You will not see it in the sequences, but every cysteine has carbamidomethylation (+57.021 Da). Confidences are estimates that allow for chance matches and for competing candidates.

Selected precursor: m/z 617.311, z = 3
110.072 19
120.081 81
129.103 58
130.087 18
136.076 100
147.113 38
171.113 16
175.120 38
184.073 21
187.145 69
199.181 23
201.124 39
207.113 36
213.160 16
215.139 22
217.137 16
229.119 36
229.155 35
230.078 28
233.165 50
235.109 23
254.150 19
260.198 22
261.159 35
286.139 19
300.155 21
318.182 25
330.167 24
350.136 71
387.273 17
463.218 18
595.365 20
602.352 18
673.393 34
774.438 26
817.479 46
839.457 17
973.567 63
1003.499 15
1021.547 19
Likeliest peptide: YADLIDGVNDTADNLLK (very strong, 99%)
Modified residues: none | Chemical formula: C80H128N20O30 | Theoretical neutral mass: 1848.9105 Da | Bond coverage: 10 of 16 | Source protein: inositol-3-phosphate synthase (inl, Q1K6Y9) | Residues: 256-272 | Taxon: Neurospora crassa | Measured neutral mass: 1848.911 Da | Order not fixed by the main ion series: Y1-A2, I5-V8, N9-D10, D13-N14
Fragment assignments:
110.072 19 ?
120.081 81 ?
129.103 58 y1-H2O
130.087 18 y1-NH3
136.076 100 immonium Y
147.113 38 y1
171.113 16 ?
175.120 38 ?
184.073 21 ?
187.145 69 y3++
199.181 23 ?
201.124 39 ?
207.113 36 a2
213.160 16 ?
215.139 22 ?
217.137 16 ?
229.119 36 ?
229.155 35 ?
230.078 28 ?
233.165 50 ?
235.109 23 b2
254.150 19 ?
260.198 22 y2
261.159 35 ?
286.139 19 internal IDG
300.155 21 internal ADL
318.182 25 ?
330.167 24 ?
350.136 71 b3
387.273 17 ?
463.218 18 b4
595.365 20 ?
602.352 18 y5
673.393 34 y6
774.438 26 y7
817.479 46 ?
839.457 17 ?
973.567 63 ?
1003.499 15 y9
1021.547 19 ?

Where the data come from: The sample was obtained from Neurospora crassa. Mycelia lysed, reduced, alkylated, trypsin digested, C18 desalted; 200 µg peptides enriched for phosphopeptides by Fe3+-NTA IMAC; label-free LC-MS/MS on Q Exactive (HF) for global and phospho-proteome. Proteolytic enzyme: trypsin.